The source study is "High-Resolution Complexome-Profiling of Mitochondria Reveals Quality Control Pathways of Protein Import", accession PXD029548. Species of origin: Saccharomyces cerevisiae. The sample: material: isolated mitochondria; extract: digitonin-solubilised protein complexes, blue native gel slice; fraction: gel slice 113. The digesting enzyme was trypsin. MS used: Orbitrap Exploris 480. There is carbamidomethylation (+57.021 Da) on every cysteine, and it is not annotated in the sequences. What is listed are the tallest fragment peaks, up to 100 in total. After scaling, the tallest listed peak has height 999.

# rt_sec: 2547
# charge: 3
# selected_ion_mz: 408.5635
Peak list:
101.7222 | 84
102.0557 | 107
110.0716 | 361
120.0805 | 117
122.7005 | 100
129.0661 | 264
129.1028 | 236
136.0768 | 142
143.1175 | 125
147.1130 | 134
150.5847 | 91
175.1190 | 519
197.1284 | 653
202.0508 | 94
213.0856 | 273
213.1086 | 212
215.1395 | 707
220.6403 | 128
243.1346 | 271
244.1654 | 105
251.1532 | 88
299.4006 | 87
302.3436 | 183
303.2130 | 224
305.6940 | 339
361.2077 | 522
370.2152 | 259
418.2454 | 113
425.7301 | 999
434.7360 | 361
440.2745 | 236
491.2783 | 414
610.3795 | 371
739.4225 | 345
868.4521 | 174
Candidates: {"EILEEGLHKR": "almost certain"}
PTMs: none; Formula: C53H90N16O17; Precursor error: +1.4 ppm; Matched intensity: 65%; From protein: Alanine--glyoxylate aminotransferase 1 (AGX1, P43567); Species: Saccharomyces cerevisiae; Neutral mass: 1222.669 Da
Labelled peaks: a1 = 102.0557 | Imm-H = 110.0716 | y1 = 175.1190 | a2 = 215.1395 | y3 2+ = 220.6403 | b2 = 243.1346 | y2 = 303.2130 | y5 2+ = 305.6940 | y6-H2O 2+ = 361.2077 | y6 2+ = 370.2152 | y7-H2O 2+ = 425.7301 | y7 2+ = 434.7360 | y3 = 440.2745 | y8 2+ = 491.2783 | y5 = 610.3795 | y6 = 739.4225